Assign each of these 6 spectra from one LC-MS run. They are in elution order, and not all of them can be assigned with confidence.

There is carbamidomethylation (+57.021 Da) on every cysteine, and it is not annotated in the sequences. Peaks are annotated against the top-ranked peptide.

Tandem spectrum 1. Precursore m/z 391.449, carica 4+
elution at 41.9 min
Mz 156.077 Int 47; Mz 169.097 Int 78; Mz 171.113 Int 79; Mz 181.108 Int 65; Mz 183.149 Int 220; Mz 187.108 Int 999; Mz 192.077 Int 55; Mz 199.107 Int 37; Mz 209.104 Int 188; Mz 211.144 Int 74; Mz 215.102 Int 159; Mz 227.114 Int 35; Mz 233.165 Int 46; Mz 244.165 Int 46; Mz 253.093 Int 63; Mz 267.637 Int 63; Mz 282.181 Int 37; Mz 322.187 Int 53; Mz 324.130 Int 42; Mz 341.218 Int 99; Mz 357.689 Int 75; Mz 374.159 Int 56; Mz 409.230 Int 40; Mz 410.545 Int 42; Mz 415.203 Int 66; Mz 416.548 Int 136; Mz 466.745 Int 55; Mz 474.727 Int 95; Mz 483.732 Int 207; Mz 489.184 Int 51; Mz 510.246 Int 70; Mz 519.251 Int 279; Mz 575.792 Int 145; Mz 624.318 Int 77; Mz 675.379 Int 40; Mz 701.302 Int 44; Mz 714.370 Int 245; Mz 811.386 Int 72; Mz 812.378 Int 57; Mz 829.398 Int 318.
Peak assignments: 244.165 [y2 +PK] | 341.218 [y3 +P] | 171.113 [y3^2] | 714.370 [y6 +GCR] | 357.689 [y6^2] | 829.398 [y7 +N[Deamidated]] | 415.203 [y7^2] | 483.732 [y8^2 +H] | 519.251 [y9^2 +A] | 575.792 [y10^2 +I] | 624.318 [y11^2 +P] | 416.548 [y11^3] | 215.102 [b2 +DV] | 812.378 [y7-17] | 187.108 [a2] | 181.108 [int(AH-28)] | 183.149 [int(PI-28)] | 199.107 [int(TP)] | 209.104 [int(AH)] | 211.144 [int(PI)] | 253.093 [int(HN[Deamidated])] | 282.181 [int(PIA)] | 322.187 [int(IAH)] | 324.130 [int(AHN[Deamidated])] | 374.159 [int(GCR)] | 489.184 [int(N[Deamidated]GCR)]
Putative IDs:
#1 DVTPIAHN[Deamidated]GCRPPK (confidence 0.99)
Modifications: deamidation on N8
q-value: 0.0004
Source protein: Small ribosomal subunit protein uS11 (rpsK, Q5LW33)
Order not fixed by the main ion series: D1-V2, G9-R11, P13-K14

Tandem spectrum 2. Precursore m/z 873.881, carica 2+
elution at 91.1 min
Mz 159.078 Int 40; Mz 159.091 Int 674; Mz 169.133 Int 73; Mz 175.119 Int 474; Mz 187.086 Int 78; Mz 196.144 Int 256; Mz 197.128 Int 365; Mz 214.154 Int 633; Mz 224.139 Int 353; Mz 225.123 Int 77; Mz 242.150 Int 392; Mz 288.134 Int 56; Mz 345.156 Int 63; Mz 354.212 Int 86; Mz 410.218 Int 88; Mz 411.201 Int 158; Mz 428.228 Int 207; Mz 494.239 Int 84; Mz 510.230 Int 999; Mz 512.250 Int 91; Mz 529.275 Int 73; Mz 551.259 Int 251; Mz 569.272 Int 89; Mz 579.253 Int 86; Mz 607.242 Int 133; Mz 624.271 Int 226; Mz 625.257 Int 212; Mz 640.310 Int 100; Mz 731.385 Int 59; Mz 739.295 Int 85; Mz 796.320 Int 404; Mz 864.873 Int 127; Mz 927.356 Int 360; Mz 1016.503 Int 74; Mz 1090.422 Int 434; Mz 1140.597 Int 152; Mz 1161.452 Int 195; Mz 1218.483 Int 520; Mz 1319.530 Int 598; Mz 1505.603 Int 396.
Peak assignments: 175.119 [y1 +R] | 510.230 [y4 +GYD] | 625.257 [y5 +N[Deamidated]] | 739.295 [y6 +N] | 796.320 [y7 +G] | 927.356 [y8 +M] | 1090.422 [y9 +Y] | 1161.452 [y10 +A] | 1218.483 [y11 +G] | 1319.530 [y12 +T] | 1505.603 [y13 +W] | 242.150 [b2 +QL] | 428.228 [b3 +W] | 529.275 [b4 +T] | 607.242 [y5-18] | 224.139 [b2-18] | 225.123 [b2-17] | 410.218 [b3-18] | 411.201 [b3-17] | 512.250 [b4-17] | 569.272 [b5-17] | 640.310 [b6-17] | 214.154 [a2] | 864.873 [p-18^2] | 159.078 [int(TG)] | 288.134 [int(WT)] | 345.156 [int(WTG)] | 159.091 [imm W]
Putative IDs:
#1 QLWTGAYMGNN[Deamidated]GYDR (confidence 0.75)
#2 QLWTGAYMGN[Deamidated]NGYDR (confidence 0.25)
The doubt is over which residue is modified.
Source protein: NADH-dependent flavin oxidoreductase, Oye family (SPO2615, Q5LQ81)

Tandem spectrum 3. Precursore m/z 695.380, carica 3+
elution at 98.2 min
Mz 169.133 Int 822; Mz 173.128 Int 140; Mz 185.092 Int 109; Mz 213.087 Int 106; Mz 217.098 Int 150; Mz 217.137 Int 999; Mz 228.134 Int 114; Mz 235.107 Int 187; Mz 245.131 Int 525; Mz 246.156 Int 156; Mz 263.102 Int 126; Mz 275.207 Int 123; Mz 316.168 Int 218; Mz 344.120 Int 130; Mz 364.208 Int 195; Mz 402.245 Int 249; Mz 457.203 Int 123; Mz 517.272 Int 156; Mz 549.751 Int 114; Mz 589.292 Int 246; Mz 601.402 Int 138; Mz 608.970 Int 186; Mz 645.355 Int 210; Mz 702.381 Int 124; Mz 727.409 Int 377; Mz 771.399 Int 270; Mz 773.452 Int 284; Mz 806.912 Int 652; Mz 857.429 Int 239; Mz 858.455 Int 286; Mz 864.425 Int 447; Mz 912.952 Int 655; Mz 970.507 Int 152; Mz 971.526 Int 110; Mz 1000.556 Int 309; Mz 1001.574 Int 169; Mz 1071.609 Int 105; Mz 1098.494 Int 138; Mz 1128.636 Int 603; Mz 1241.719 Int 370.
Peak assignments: 275.207 [y2 +KK] | 601.402 [y5 +LNV] | 773.452 [y7 +GD] | 1071.609 [y10 +ANI] | 1128.636 [y11 +G] | 1241.719 [y12 +L] | 245.131 [b2 +IM] | 316.168 [b3 +A] | 217.137 [a2]
Putative IDs:
#1 IMAANGGNILGANIGDLNVKK isolated at M+1 (confidence 0.45)
#2 IMAAN[Deamidated]GGNILGANIGDLNVKK (confidence 0.35)
#3 IMAANGGN[Deamidated]ILGANIGDLNVKK (confidence 0.05)
Source protein: Lipoprotein (SPO0504, Q5LW39)

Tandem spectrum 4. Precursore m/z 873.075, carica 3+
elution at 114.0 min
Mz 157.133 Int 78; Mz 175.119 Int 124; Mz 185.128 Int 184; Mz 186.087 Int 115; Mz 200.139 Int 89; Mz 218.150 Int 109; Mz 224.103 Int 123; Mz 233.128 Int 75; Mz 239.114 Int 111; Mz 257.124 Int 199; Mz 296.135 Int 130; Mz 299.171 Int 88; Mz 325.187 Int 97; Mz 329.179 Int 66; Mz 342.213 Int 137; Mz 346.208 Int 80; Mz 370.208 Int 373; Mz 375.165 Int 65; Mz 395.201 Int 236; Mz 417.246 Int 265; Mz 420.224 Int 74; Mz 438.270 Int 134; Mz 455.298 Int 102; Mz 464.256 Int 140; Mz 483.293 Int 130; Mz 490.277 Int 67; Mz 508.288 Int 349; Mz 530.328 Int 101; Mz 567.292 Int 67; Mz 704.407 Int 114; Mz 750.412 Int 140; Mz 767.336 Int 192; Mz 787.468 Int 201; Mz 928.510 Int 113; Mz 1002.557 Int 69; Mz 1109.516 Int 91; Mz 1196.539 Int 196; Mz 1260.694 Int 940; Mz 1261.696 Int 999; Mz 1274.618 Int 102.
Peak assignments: 218.150 [y2 +AK] | 346.208 [y3 +Q] | 417.246 [y4 +A] | 530.328 [y5 +I] | 750.412 [y7 +GY] | 1109.516 [y10 +DDE] | 1196.539 [y11 +S] | 239.114 [b2 +TH] | 296.135 [b3 +G] | 395.201 [b4 +V] | 508.288 [b5 +L] | 704.407 [b7 +PV] | 1274.618 [b13] | 200.139 [y2-18] | 329.179 [y3-17] | 490.277 [b5-18]
Putative IDs:
#1 THGVLPVD[Dehydrated]GPFGDFSDDEGYIAQAK (confidence 0.45)
#2 THGVLPVDGPFGD[Dehydrated]FSDDEGYIAQAK (confidence 0.45)
The doubt is over which residue is modified.
Source protein: L-malyl-CoA/beta-methylmalyl-CoA lyase (mclA, Q5LMF5)

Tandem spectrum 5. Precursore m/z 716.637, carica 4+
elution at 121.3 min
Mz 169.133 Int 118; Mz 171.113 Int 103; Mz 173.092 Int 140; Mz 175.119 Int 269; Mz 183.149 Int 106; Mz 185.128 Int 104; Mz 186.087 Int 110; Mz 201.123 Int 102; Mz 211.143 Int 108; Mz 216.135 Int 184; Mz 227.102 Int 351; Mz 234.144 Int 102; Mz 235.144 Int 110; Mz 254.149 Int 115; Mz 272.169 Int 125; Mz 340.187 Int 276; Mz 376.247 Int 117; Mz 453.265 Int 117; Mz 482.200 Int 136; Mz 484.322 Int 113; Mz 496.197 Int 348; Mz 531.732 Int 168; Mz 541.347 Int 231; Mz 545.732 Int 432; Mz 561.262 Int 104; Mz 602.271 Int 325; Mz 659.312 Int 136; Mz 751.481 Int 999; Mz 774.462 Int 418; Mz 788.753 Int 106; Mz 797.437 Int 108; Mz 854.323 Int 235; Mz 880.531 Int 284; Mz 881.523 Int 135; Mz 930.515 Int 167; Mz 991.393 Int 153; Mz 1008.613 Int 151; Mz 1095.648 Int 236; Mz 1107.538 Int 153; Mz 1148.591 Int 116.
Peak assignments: 175.119 [y1 +R] | 484.322 [y4 +PLV] | 541.347 [y5 +G] | 751.481 [y7 +PL] | 376.247 [y7^2] | 880.531 [y8 +E] | 1008.613 [y9 +K] | 1095.648 [y10 +S] | 774.462 [y14^2] | 173.092 [b2 +AT] | 854.323 [b8] | 991.393 [b9 +H] | 496.197 [b9^2] | 545.732 [b10^2 +V] | 602.271 [b11^2 +L] | 171.113 [int(LG)] | 183.149 [int(LP-28)] | 201.123 [int(IS)] | 211.143 [int(LP)] | 216.135 [int(SK)] | 227.102 [int(PE)] | 340.187 [int(LPE)]
Putative IDs:
#1 ATFENPGDHVLLPEIISKEPLGPLVR plus a sodium ion in place of a proton (+21.982 Da), site not determined (confidence 0.90)
Source protein: Glutamate/glutamine/aspartate/asparagine ABC transporter, periplasmic substrate-binding protein (SPO0519, Q5LW24)

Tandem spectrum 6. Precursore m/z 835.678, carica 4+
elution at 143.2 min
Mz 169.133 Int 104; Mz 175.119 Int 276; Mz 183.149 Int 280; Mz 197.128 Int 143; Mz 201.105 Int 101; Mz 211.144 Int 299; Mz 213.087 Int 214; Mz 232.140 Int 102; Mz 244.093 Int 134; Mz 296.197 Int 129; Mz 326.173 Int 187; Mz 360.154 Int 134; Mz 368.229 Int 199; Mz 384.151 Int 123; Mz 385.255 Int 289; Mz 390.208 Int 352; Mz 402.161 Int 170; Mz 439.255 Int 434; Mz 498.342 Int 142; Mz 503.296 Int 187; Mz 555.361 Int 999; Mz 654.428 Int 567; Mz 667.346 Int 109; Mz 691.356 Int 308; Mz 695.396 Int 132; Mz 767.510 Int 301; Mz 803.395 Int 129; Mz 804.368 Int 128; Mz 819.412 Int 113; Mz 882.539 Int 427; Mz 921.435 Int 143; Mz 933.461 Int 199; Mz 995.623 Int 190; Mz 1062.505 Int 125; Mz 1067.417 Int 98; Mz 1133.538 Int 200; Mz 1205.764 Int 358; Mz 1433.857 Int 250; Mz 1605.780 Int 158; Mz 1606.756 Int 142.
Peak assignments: 175.119 [y1 +R] | 232.140 [y2 +G] | 390.208 [y4 +GT] | 503.296 [y5 +I] | 691.356 [y7 +GM] | 819.412 [y8 +Q] | 933.461 [y9 +N] | 1062.505 [y10 +E] | 1133.538 [y11 +A] | 1605.780 [y15] | 803.395 [y15^2] | 921.435 [b10] | 804.368 [b9-18] | 296.197 [int(VPV)] | 326.173 [int(LPD)] | 439.255 [int(LPDL)]
Putative IDs:
#1 FSVTDGGASVPVVFTGVLPDLFAENQGMIGTGR isolated at M+1 (confidence 0.90)
Modifications: none
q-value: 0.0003
Source protein: Cytochrome c-type biogenesis protein CcmE 1 (ccmE1, Q5LS91)
Order not fixed by the main ion series: F1-V10, P11-L18, P19-F22, G27-M28, G30-T31

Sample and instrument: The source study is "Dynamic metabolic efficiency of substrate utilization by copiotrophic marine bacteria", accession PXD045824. The study covers Alteromonas macleodii and Ruegeria pomeroyi DSS-3. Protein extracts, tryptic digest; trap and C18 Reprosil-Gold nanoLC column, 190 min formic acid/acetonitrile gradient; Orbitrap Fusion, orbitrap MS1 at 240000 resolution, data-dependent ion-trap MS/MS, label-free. Conditions of this sample: strain: DSS-3; material: cells; medium: acetate. Digested with trypsin. Which instrument? Orbitrap Fusion.